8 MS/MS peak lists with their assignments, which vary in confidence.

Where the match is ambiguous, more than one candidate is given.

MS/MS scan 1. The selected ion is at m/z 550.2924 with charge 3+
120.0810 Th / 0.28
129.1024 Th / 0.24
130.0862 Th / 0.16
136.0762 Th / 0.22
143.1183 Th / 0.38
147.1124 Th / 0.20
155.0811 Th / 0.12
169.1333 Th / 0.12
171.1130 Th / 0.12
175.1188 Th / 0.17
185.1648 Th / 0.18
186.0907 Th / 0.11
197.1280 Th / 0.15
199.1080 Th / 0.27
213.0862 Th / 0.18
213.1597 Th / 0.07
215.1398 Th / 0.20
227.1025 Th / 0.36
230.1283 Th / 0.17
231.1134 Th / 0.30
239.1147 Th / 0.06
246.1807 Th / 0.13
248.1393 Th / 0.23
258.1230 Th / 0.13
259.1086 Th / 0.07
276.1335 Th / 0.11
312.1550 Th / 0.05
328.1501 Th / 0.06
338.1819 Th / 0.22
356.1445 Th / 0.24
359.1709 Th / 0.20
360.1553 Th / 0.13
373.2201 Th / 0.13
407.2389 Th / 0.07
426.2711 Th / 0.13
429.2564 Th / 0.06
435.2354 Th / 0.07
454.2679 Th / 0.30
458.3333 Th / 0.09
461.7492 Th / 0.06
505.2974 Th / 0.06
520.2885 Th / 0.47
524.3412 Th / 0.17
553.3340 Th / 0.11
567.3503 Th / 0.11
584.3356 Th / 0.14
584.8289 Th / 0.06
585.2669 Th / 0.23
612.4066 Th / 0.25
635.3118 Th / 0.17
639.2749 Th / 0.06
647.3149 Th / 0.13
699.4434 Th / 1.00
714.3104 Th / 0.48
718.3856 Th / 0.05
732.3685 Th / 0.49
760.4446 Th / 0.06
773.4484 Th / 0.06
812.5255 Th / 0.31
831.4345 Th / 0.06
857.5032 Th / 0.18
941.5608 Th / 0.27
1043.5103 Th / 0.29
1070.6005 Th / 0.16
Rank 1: GLPVTHPDVPDFPTR via the M+1 peak
Probability correct: 90%
Fragment ions: y1 175.1188, y3 373.2201, y4 520.2885, y5 635.3118, y6 732.3685, y7 831.4345, y9 1043.5103, b2 171.1130, a2 143.1183, internal-PDV 312.1550, internal-VTH 338.1819, internal-PDF 360.1553, internal-PVTH 435.2354, internal-PVTHPD 647.3149, F immonium 120.0810

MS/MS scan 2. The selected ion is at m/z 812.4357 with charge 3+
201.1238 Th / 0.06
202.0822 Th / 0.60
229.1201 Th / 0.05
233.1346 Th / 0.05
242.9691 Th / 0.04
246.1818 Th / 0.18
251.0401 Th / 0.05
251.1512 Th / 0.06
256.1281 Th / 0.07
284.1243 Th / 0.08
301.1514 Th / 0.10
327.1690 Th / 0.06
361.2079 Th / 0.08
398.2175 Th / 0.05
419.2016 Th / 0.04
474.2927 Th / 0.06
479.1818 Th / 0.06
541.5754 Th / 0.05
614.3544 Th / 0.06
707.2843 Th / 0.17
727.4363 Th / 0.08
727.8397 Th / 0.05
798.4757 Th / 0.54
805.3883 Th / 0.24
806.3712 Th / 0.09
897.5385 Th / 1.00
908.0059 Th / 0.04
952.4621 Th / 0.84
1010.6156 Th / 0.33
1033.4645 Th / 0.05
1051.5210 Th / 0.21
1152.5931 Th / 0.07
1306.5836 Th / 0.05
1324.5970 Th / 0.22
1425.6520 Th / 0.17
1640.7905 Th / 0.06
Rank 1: KSILGDLAVLTN[Deamidated]GTVFSDELDVK
Probability correct: 90%
Fragment ions: y2 246.1818, y3 361.2079, y4 474.2927, y7 805.3883, y8 952.4621, y9 1051.5210, y10 1152.5931, y13 1425.6520, b6 614.3544, b7 727.4363, b8 798.4757, b9 897.5385, b10 1010.6156, internal-SI 201.1238, internal-DL 229.1201

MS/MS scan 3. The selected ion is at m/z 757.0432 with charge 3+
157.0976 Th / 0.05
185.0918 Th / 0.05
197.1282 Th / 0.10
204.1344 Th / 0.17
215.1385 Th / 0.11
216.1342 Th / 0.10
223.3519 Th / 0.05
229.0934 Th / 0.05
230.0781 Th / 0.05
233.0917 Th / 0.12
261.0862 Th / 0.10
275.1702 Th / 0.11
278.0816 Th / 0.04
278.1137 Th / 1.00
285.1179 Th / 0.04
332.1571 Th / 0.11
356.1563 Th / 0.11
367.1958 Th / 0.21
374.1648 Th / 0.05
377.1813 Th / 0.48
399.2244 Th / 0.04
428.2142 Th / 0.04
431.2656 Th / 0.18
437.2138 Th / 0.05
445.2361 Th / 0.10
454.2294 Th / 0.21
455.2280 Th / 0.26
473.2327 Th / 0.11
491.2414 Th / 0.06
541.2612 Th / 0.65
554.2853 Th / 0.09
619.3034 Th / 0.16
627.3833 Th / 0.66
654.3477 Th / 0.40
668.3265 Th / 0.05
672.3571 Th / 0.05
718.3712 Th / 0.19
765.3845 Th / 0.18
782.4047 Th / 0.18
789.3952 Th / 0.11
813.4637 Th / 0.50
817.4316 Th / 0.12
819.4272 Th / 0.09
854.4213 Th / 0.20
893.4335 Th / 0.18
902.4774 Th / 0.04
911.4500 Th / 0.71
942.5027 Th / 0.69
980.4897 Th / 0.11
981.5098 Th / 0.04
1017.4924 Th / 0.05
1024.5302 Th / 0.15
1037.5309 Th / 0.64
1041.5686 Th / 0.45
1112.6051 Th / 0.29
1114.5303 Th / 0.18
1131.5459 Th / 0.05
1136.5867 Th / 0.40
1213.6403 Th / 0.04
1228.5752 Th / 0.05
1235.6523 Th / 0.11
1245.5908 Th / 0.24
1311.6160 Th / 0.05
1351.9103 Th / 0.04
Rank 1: unidentified

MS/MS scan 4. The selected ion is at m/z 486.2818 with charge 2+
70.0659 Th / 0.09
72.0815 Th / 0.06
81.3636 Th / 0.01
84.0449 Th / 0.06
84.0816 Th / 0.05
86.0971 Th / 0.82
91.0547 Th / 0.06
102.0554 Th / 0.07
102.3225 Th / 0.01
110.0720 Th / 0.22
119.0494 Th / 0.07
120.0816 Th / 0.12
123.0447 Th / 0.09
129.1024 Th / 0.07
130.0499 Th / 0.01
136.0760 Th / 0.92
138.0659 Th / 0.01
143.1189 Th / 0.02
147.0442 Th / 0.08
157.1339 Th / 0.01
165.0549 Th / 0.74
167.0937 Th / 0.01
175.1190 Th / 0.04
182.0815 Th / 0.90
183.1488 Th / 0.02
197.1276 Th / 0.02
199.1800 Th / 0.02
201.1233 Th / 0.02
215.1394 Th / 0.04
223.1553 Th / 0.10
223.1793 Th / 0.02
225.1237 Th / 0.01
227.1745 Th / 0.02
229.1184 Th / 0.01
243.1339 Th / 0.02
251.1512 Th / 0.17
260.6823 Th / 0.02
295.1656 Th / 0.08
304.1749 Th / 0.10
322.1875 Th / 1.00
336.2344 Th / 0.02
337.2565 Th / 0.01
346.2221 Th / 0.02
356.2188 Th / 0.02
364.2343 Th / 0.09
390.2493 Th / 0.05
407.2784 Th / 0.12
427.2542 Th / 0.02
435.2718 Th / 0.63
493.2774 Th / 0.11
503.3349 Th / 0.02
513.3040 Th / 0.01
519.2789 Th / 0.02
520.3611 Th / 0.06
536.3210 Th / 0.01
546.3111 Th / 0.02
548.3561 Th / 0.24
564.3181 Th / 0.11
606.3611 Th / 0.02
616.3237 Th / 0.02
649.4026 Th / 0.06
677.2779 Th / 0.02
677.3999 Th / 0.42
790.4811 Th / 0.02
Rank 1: ALHIIELY
Probability correct: 95%
Specificity: one end was not made by the enzyme
Fragment ions: y1 182.0815, y2 295.1656, b3 322.1875, b4 435.2718, b5 548.3561, b6 677.3999, b7 790.4811, y4-H2O 519.2789, b3-H2O 304.1749, a2 157.1339, a4 407.2784, a5 520.3611, a6 649.4026, internal-II-CO 199.1800, internal-IE-CO 215.1394, internal-LH-CO 223.1553, internal-IE-H2O 225.1237, internal-II 227.1745, internal-IE 243.1339, internal-LH 251.1512, internal-IIE 356.2188, internal-LHI 364.2343, internal-HIIE 493.2774, E-H2O immonium 84.0449, L/I immonium 86.0971, E immonium 102.0554, H immonium 110.0720, Y immonium 136.0760

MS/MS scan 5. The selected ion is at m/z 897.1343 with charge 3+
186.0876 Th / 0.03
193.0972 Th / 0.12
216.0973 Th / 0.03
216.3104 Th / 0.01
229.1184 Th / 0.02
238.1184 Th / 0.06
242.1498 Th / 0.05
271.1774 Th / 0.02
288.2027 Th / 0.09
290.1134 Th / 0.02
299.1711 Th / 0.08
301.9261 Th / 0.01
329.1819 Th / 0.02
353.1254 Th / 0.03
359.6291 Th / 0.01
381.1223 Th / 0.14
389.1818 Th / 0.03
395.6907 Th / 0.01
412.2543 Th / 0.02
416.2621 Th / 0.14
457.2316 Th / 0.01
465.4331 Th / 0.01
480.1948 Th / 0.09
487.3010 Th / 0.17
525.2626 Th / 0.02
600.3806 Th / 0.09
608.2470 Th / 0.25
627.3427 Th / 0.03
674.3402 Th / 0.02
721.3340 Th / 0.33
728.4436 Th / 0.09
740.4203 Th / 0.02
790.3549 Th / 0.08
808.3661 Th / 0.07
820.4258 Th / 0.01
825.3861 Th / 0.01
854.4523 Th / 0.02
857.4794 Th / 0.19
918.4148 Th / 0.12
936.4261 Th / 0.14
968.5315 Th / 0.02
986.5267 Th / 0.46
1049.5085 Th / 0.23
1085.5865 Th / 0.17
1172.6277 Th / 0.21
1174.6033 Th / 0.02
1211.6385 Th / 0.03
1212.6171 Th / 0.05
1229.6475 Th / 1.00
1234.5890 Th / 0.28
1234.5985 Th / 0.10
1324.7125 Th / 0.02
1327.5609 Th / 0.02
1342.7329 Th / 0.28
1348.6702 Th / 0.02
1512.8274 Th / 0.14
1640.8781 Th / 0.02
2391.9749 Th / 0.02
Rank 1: [Carbamidomethyl]-YC[Carbamidomethyl]VQLSQIQGLIGSVEEQLAQLR
Probability correct: 90%
Fragment ions: y2 288.2027, y3 416.2621, y4 487.3010, y5 600.3806, y6 728.4436, y7 857.4794, y8 986.5267, y9 1085.5865, y10 1172.6277, y11 1229.6475, y12 1342.7329, y14 1512.8274, b2 381.1223, b3 480.1948, b4 608.2470, b5 721.3340, b6 808.3661, b7 936.4261, b8 1049.5085, b10 1234.5890, y2-NH3 271.1774, y11-H2O 1211.6385, y11-NH3 1212.6171, y12-H2O 1324.7125, b6-H2O 790.3549, b7-H2O 918.4148, a1 193.0972, a2 353.1254, internal-QG 186.0876, internal-SQ 216.0973, internal-VE 229.1184, internal-QL 242.1498, internal-IQG 299.1711, internal-QLS 329.1819, internal-IQGL 412.2543

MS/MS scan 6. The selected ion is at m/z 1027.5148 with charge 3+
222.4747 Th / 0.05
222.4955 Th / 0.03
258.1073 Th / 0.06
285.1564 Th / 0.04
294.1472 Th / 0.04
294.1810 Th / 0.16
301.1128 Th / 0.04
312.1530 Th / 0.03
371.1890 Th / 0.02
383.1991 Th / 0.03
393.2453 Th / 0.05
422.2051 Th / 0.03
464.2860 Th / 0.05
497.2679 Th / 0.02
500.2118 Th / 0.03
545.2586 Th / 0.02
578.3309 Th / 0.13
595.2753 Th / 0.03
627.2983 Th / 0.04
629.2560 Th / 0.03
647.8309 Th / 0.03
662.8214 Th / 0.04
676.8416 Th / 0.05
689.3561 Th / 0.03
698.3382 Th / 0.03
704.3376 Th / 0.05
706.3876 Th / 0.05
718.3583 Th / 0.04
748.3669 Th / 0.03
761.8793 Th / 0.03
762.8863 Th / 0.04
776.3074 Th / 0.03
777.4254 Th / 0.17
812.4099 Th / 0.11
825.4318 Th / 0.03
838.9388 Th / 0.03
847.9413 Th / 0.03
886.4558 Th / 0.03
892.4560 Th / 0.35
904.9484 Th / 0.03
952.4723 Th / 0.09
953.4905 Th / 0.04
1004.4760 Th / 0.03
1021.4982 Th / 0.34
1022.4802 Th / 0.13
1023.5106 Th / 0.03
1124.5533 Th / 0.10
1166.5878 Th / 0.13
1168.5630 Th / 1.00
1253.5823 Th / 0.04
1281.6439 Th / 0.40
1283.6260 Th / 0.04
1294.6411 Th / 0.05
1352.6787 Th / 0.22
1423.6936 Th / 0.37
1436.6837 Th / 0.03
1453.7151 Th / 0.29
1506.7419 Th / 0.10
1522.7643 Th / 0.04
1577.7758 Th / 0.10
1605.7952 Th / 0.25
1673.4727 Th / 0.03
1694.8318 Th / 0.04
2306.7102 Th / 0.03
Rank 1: [Carbamidomethyl]-AVGQDVAMIDTLQEVTALFEDAQNAVFK
Probability correct: 65%
Competing matches: anything else 35%
Fragment ions: y2 294.1810, y3 393.2453, y4 464.2860, y5 578.3309, y6 706.3876, y7 777.4254, y8 892.4560, y9 1021.4982, y10 1168.5630, y11 1281.6439, y12 1352.6787, y12²⁺ 676.8416, y13 1453.7151, b3 285.1564, b6 627.2983, b7 698.3382, y6-NH3 689.3561, y9-NH3 1004.4760, y13-NH3 1436.6837, y13-H2O²⁺ 718.3583, y17-NH3²⁺ 953.4905, internal-QE 258.1073, internal-GQD 301.1128, internal-LQE 371.1890

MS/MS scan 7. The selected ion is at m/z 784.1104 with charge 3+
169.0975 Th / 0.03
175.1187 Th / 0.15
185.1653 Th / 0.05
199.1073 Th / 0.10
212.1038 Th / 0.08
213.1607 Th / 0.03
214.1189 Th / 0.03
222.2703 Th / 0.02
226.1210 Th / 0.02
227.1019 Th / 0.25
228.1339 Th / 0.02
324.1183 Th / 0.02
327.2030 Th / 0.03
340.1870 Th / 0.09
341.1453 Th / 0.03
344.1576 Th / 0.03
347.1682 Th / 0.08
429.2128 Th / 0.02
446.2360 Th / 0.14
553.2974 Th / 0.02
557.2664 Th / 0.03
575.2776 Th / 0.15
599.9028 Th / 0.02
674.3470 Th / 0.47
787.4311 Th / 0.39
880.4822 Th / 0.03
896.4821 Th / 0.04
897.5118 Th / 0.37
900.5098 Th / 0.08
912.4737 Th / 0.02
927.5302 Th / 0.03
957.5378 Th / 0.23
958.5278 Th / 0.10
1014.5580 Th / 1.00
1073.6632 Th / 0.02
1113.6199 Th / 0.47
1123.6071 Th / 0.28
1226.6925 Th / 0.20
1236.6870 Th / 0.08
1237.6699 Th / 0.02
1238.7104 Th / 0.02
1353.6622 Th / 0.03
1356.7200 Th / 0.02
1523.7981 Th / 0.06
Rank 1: LKVTNQVNPEIVGGLIVEVGDR via the M+1 peak
Probability correct: 99%
Fragment ions: y1 175.1187, y3 347.1682, y4 446.2360, y5 575.2776, y6 674.3470, y7 787.4311, y8 900.5098, y9 957.5378, y10 1014.5580, y11 1113.6199, y12 1226.6925, b8 897.5118, b10 1123.6071, b11 1236.6870, y4-NH3 429.2128, y5-H2O 557.2664, b8-NH3 880.4822, b10-H2O²⁺ 553.2974, internal-IV-CO 185.1653, internal-PE-CO 199.1073, internal-NP 212.1038, internal-IV 213.1607, internal-VN 214.1189, internal-PE 227.1019, internal-QV 228.1339, internal-IVGG 327.2030, internal-PEI 340.1870, internal-NPE 341.1453, internal-TNQ 344.1576

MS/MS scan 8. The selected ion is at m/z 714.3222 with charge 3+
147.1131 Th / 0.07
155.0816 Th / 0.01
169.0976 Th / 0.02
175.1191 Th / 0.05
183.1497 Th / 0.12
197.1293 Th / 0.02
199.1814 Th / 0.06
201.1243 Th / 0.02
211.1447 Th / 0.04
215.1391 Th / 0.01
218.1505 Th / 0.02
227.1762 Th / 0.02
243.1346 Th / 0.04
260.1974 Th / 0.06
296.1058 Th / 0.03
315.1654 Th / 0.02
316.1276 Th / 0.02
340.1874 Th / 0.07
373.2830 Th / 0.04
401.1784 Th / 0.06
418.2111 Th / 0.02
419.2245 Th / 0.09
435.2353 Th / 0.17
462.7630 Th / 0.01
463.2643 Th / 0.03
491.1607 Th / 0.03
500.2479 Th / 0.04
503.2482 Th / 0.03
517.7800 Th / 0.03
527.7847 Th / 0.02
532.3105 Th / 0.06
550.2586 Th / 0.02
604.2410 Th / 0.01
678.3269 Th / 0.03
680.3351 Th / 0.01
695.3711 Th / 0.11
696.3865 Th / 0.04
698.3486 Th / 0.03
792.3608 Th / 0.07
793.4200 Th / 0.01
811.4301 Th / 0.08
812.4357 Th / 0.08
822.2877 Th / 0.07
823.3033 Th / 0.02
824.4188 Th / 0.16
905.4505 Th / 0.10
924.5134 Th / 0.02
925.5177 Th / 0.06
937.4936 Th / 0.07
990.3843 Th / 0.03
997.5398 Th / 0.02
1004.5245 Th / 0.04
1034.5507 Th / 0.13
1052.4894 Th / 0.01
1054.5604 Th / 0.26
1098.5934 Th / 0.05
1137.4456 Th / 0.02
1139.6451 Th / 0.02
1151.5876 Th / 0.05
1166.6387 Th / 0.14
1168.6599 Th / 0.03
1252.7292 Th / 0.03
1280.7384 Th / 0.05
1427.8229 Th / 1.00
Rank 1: FN[Deamidated]GDGSENPAFVLNQDPYR
Probability correct: 80%
Competing matches: FNGDGSEN[Deamidated]PAFVLNQDPYR 10%
Localization is not certain.
Fragment ions, taking the likeliest candidate: y1 175.1191, y3 435.2353, y4 550.2586, y5 678.3269, y6 792.3608, y7 905.4505, y8 1004.5245, y9 1151.5876, b8 822.2877, b10 990.3843, b11 1137.4456, y3-NH3 418.2111

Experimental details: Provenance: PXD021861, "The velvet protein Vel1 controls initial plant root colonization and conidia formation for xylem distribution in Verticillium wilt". Sampled organism(s): Verticillium dahliae JR2. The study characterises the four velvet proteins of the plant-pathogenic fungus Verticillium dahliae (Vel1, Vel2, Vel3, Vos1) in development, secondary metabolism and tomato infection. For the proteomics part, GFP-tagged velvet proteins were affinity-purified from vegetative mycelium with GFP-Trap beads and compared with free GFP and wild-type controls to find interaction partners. Mycelium grown 72 h in potato dextrose medium; lysate GFP-Trap pull-down, glycine elution, chloroform-methanol precipitation, RapiGest, trypsin digestion, StageTip cleanup; nanoLC on PepMap C18 50 cm column, Q Exactive HF, HCD, label-free quantification. The digesting enzyme was trypsin. The experiment used Q Exactive HF as its mass spectrometer. Where isotope peaks gave a fragment's charge, it was converted to its singly charged m/z.